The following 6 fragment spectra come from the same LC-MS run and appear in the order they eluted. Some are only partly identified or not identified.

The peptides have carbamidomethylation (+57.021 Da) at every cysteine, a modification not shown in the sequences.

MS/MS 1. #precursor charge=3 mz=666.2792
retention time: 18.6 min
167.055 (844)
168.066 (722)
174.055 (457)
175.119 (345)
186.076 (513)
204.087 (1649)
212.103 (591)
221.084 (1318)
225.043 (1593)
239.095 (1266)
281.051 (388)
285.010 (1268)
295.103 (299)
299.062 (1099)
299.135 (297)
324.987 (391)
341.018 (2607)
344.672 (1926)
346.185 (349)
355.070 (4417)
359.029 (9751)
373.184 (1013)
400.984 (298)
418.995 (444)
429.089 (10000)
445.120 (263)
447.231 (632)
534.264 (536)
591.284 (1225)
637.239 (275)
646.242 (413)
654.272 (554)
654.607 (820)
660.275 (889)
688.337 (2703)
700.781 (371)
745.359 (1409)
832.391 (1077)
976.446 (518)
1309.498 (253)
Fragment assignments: 175.119 [y1+ +R] | 832.391 [y8+] | 976.446 [y10+ +GS] | 660.275 [prec-H2O+++]
Proposed peptide: MENSDSNDKGSGDQSAAQR 0.60 or other 0.40

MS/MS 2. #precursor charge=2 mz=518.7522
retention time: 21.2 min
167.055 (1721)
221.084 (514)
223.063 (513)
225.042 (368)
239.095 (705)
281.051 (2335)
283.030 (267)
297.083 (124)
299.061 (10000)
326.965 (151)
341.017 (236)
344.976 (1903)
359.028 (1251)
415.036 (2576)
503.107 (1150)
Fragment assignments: no assignments
Proposed peptide: EGITDAATMK 0.50 or other 0.50

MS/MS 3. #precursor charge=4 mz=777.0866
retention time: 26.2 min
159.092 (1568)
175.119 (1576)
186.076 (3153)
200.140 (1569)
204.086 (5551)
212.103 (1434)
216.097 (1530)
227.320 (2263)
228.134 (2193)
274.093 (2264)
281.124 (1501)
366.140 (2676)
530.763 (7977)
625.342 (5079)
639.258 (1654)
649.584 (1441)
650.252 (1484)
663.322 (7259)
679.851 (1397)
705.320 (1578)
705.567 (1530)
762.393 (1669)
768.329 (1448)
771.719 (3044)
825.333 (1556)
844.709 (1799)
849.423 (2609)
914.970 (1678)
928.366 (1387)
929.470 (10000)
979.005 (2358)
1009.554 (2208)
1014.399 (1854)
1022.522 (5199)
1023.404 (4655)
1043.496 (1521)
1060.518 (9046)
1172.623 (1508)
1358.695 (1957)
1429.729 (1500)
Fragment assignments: 175.119 [y1+ +R] | 663.322 [y5+] | 762.393 [y6+ +V] | 849.423 [y7+ +S] | 1060.518 [y9+ +PN] | 530.763 [y9++] | 228.134 [b2+ +QV] | 1023.404 [b17++] | 1043.496 [y9-NH3+] | 1014.399 [b17-H2O++] | 200.140 [a2+]
Proposed peptide: QVCTDINECETGQHNCVPNSVCINTR 0.60 or other 0.40

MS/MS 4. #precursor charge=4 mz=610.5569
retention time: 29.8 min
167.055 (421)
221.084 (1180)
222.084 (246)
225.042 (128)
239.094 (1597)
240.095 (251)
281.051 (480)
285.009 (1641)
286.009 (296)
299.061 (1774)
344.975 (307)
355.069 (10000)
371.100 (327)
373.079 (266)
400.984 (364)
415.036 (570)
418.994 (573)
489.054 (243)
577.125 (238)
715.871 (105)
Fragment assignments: no assignments
Proposed peptide: ASQSVSSSYLAWYQQKPGQAPR 0.60 or other 0.40

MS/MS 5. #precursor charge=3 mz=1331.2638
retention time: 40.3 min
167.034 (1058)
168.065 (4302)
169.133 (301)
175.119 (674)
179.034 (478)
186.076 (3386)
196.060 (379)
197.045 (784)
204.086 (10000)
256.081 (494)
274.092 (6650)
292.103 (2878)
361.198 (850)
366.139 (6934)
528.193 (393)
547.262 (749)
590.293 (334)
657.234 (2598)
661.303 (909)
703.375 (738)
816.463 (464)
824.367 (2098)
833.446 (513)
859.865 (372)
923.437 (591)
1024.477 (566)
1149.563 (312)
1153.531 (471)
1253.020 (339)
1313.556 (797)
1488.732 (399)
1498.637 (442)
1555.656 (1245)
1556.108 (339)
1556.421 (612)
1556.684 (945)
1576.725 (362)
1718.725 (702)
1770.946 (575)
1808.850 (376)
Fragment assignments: 175.119 [y1+ +R] | 361.198 [y2+ +W] | 547.262 [y4+ +GE] | 661.303 [y5+ +N] | 824.367 [y6+ +Y] | 923.437 [y7+ +V] | 1024.477 [y8+ +T] | 1153.531 [y9+ +E] | 1313.556 [y10+ +C] | 1498.637 [y12+ +GQ] | 1555.656 [y13+ +G] | 1718.725 [y14+ +Y] | 859.865 [y14++] | 590.293 [b6+] | 703.375 [b7+ +I] | 816.463 [b8+ +L] | 1488.732 [b14+]
Proposed peptide: AALGYNILTQEDAQSVYDASYYGGQCETVYNGEWR 0.90
Formula: C175H251N45O61S
Monoisotopic mass: 3990.7643 Da
Mass error: +1.3 ppm
Matched intensity: 22%
Bonds covered: 16 of 34

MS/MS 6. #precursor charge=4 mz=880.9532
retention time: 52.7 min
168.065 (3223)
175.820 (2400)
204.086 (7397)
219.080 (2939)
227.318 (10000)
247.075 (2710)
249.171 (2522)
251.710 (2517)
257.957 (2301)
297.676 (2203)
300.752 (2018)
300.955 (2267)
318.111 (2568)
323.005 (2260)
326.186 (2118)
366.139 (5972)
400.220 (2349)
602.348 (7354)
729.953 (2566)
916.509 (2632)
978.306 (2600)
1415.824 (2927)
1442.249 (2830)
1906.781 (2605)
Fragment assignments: 602.348 [y6+] | 916.509 [y9+ +NSL] | 247.075 [b2+ +DM] | 318.111 [b3+ +A] | 219.080 [a2+]
Proposed peptide: DMALTAFVLISLQEAKDICEEQVNSLPGSITK 0.60 or other 0.40

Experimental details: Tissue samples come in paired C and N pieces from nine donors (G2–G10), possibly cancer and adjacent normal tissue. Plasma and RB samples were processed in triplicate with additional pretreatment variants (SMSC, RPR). Peptides were generated by digestion with trypsin. Spectra were acquired by HCD fragmentation.